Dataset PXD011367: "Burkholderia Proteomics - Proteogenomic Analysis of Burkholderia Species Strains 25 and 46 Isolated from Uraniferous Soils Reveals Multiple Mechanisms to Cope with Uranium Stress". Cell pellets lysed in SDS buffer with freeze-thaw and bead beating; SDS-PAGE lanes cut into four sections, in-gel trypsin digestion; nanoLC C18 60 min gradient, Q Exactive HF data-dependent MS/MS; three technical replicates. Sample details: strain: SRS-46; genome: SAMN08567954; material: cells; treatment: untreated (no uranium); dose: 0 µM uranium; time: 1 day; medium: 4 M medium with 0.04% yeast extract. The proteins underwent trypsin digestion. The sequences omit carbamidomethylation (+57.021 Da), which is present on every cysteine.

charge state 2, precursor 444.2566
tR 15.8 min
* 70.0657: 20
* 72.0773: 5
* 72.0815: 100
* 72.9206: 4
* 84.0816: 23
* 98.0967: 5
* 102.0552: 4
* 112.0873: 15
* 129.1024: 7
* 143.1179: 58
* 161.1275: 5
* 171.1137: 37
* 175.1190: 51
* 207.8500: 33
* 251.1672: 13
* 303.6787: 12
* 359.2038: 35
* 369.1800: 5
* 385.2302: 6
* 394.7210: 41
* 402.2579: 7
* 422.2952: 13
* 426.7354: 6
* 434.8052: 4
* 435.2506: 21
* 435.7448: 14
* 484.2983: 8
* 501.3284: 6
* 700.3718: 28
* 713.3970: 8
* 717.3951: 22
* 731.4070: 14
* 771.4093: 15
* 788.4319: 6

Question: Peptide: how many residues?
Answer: Peptide length = 8 residues.

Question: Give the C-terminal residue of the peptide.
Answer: Arginine, symbol R.

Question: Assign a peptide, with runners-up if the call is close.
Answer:
1. VASEVARR | very likely, 95%

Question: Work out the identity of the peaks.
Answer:
175.1190: y1
402.2579: y3
501.3284: y4
251.1672: y4++
717.3951: y6
359.2038: y6++
788.4319: y7
394.7210: y7++
171.1137: b2
713.3970: b7
385.2302: y3-NH3
484.2983: y4-NH3
700.3718: y6-NH3
771.4093: y7-NH3
369.1800: b4-H2O
143.1179: a2
435.2506: precursor-H2O++
435.7448: precursor-NH3++
72.0815: imm. V
102.0552: imm. E
112.0873: imm. R-NH3

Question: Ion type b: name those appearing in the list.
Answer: b2 and b7.

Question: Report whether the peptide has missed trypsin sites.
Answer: 1 in total, after R7.

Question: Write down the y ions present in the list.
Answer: y1, y3, y4, y6 and y7.

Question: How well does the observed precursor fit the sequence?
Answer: The m/z calculates to 444.2565, so the error is +0.2 ppm.